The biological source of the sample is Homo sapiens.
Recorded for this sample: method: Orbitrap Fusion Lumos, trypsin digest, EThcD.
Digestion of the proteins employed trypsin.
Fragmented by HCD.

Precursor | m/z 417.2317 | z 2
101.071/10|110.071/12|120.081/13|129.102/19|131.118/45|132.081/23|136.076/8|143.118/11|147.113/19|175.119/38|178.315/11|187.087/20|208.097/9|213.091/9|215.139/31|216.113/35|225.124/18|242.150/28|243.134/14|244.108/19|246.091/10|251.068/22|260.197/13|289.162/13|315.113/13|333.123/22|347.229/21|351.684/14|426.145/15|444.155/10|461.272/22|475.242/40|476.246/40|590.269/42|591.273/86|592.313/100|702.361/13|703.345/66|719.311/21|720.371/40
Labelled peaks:
592.313: y5
703.345: y6-17
720.371: y6
242.150: b2
461.272: y4
333.123: internal MNS
347.229: y3
147.113: y1
129.102: y1-18
225.124: b2-17
351.684: y6-18(2+)
702.361: y6-18
315.113: internal MNS-18
260.197: y2
101.071: imm Q
Likeliest peptide: LQMNSLK
ID confidence: 0.99
Other contenders: -
Modifications: none | Formula: C35H64N10O11S | Explained intensity: 41% | Bonds covered: 6 of 6 | Cleavage: one end was not made by the enzyme | Stretches of unproven order: none